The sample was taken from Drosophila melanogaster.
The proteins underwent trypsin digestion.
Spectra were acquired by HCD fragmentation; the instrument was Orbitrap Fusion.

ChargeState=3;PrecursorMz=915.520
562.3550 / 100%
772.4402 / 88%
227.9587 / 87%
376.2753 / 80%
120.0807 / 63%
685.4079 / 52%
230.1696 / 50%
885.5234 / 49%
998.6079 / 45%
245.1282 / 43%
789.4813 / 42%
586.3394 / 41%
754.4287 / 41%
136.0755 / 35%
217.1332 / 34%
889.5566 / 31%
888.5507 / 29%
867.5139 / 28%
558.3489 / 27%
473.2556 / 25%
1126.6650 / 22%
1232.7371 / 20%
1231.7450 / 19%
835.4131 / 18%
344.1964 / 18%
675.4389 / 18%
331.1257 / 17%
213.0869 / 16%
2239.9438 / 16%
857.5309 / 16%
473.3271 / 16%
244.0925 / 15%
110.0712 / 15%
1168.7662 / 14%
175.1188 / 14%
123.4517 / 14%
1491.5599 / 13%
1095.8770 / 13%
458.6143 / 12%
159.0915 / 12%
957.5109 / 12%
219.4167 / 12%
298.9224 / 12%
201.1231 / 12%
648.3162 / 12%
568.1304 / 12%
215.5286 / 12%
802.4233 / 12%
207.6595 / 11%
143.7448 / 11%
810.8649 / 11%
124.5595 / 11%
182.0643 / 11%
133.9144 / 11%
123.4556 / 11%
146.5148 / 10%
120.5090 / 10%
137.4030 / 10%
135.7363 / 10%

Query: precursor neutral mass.
2743.538 Da, where the mass equals 3 times (m/z − 1.00728).

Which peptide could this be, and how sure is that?
(+229.16)-ENIVSLLQGSQDPFVVNIWK(+229.16)
P(correct): 0.99

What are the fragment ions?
{"imm F": 120.0807, "imm W": 159.0915, "internal SL": 201.1231, "internal DP": 213.0869, "internal PF-CO": 217.1332, "intact tag": 230.1696, "internal QD": 244.0925, "internal PF": 245.1282, "internal SQD": 331.1257, "internal PFV": 344.1964, "y1": 376.2753, "b2": 473.2556, "a3": 558.3489, "y2": 562.3550, "b3": 586.3394, "y3": 675.4389, "b4": 685.4079, "b5-H2O": 754.4287, "b5": 772.4402, "y4": 789.4813, "a6": 857.5309, "b6-H2O": 867.5139, "b6": 885.5234, "y5": 888.5507, "y5 isotope": 889.5566, "b7": 998.6079, "b8": 1126.6650, "y8": 1231.7450}

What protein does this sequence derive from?
Myosin heavy chain, non-muscle (zip, Q99323), residues 689 to 708 (other genes whose proteins hold it: 2).